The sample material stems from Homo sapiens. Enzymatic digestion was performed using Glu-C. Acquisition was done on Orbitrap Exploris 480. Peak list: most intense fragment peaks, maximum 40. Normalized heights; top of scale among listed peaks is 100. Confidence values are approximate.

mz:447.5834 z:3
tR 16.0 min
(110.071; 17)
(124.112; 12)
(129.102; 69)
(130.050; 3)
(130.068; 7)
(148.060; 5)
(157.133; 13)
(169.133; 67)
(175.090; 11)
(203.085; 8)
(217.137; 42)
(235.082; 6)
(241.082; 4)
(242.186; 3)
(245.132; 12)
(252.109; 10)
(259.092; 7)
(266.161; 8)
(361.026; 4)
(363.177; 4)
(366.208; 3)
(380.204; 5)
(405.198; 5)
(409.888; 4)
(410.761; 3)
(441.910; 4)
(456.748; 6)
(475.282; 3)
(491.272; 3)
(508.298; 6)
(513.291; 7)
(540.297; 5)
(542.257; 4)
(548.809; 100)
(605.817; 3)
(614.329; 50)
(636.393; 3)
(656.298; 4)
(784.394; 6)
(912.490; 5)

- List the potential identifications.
  #1 LMALKKNHKEE [99%]

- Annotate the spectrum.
  y1 at 148.060, y3 at 405.198, y4 at 542.257, y5 at 656.298, y6 at 784.394, y7 at 912.490, y7++ at 456.748, y8++ at 513.291, y9++ at 548.809, y9+++ at 366.208, y10++ at 614.329, y10+++ at 409.888, b2 at 245.132, y1-H2O at 130.050, y2-H2O at 259.092, y9-NH3++ at 540.297, y10-NH3++ at 605.817, a2 at 217.137, precursor-NH3+++ at 441.910, int. MA-CO at 175.090, int. MA at 203.085, int. LK at 242.186, int. NH at 252.109, int. HK at 266.161, int. KNH at 380.204, int. KKNH at 508.298, imm(H) at 110.071